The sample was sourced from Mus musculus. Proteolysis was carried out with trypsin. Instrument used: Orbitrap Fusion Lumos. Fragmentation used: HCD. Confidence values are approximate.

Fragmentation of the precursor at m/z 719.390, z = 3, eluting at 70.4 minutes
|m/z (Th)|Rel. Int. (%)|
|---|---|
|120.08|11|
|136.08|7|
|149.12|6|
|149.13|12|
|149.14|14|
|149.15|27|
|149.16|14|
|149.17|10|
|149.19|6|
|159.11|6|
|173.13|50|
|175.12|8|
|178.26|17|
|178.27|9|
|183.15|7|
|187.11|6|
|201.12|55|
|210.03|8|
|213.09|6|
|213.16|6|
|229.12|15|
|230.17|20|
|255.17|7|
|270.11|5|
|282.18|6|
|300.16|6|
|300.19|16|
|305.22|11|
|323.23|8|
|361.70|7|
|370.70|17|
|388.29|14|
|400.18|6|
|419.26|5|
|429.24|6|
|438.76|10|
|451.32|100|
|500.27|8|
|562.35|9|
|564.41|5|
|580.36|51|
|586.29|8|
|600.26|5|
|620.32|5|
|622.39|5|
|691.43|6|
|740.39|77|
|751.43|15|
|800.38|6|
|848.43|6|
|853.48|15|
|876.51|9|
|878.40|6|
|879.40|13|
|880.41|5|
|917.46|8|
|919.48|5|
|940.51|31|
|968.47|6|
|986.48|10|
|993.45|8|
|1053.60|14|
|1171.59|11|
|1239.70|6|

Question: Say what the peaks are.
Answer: 451.32: y1+, 580.36: y2+, 740.39: y3+, 370.70: y3++, 853.48: y4+, 940.51: y5+, 1053.60: y6+, 1239.70: y8+, 201.12: b2+, 300.19: b3+, 429.24: b4+, 500.27: b5+, 917.46: b10+, 562.35: y2-H2O+, 361.70: y3-H2O++, 282.18: b3-H2O+, 800.38: b9-H2O+, 986.48: b11-H2O+, 173.13: a2+, 159.11: int(VS-CO), 187.11: int(VS), 213.16: int(LV), 229.12: int(VE), 300.16: int(VEA), 305.22: tag ion

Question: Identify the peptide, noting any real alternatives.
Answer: {"SLVEASSSGVSVLSLC(cam)EK(tmtpro)": 0.99}